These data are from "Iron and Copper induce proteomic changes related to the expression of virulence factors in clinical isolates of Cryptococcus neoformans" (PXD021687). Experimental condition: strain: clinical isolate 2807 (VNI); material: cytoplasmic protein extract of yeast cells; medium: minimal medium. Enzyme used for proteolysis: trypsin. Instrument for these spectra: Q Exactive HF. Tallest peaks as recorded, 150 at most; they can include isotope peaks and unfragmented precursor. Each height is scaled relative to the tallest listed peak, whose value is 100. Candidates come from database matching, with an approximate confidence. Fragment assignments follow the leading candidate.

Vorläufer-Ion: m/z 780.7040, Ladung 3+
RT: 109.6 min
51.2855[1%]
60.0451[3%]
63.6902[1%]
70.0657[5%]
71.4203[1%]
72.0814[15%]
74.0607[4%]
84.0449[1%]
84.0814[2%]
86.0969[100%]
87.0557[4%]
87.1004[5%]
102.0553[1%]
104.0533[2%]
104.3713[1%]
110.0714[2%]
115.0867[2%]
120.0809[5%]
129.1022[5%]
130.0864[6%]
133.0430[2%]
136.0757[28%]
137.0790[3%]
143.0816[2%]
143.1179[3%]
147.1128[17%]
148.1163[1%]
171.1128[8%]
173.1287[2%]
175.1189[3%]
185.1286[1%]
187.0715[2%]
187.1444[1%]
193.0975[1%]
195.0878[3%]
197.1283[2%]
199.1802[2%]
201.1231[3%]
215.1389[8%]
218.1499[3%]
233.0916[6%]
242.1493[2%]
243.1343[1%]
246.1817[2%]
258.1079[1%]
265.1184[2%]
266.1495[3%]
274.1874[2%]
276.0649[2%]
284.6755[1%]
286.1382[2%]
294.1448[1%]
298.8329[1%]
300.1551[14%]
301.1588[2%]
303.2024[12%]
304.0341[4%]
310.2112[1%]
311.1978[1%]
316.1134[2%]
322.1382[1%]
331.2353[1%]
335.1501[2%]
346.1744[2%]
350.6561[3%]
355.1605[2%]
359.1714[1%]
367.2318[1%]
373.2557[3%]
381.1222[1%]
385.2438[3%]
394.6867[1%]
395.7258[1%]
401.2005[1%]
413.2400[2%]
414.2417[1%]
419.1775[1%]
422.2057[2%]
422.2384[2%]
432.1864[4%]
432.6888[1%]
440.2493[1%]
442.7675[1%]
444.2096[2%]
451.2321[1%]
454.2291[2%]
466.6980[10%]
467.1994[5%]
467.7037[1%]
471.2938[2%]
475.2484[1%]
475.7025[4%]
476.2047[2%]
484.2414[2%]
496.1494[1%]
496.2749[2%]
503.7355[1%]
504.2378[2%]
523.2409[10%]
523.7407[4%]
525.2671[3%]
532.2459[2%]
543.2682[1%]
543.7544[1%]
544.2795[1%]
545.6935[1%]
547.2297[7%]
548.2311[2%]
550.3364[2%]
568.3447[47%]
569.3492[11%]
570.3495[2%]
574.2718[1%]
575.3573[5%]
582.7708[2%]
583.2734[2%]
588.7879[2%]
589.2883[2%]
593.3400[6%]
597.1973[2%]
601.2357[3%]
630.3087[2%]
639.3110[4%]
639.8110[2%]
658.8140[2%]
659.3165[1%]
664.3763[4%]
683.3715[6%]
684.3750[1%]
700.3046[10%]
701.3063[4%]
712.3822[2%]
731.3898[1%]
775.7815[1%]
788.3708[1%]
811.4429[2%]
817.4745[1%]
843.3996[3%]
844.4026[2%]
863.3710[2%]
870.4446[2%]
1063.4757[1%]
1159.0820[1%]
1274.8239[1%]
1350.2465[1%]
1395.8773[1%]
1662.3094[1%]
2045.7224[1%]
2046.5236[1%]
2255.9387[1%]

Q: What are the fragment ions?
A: immonium S 60.0451, immonium P 70.0657, immonium V 72.0814, y1++ 74.0607, immonium K-NH3 84.0814, immonium L/I 86.0969, immonium L/I isotope 87.1004, immonium H 110.0714, y1-H2O 129.1022, y1-NH3 130.0864, immonium C(cam) 133.0430, immonium Y 136.0757, immonium Y isotope 137.0790, y1 147.1128, y1 isotope 148.1163, int. SL-CO 173.1287, int. AD 187.0715, int. LT-CO 187.1444, b2 195.0878, int. LT-H2O 197.1283, int. SL 201.1231, int. LT 215.1389, y2 246.1817, int. PPA 266.1495, int. C(+57.02)D 276.0649, y6++ 284.6755, y3 303.2024, int. TGY 322.1382, b7++ 350.6561, int. GYC(+57.02) 381.1222, int. LLTG 385.2438, y8++ 422.2057, int. PPAGV 422.2384, b8++ 432.1864, b8++ isotope 432.6888, b9-H2O++ 466.6980, b9-H2O++ isotope 467.1994, b9-H2O++ 2nd isotope 467.7037, y5 471.2938, b9++ 475.7025, b9++ isotope 476.2047, int. GYC(+57.02)D 496.1494, y9++ 503.7355, b10-H2O++ 523.2409, b10-H2O++ isotope 523.7407, b10++ 532.2459, y6 568.3447, y6 isotope 569.3492, y6 2nd isotope 570.3495, y11++ 582.7708, y11++ isotope 583.2734, b11++ 588.7879, b11++ isotope 589.2883, b6 601.2357, b12-H2O++ 630.3087, b12++ 639.3110, b12++ isotope 639.8110, b13-H2O++ 658.8140, b13-H2O++ isotope 659.3165, y7 683.3715, y7 isotope 684.3750, b7 700.3046, b7 isotope 701.3063, y8 843.3996, y8 isotope 844.4026, b8 863.3710, y16++ 870.4446, b10 1063.4757

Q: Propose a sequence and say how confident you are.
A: HGGADYVYSLLTGYC(+57.02)DPPAGVK
How sure: 0.99

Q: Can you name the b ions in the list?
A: b2, b6, b7, b8, b9, b10, b11 and b12.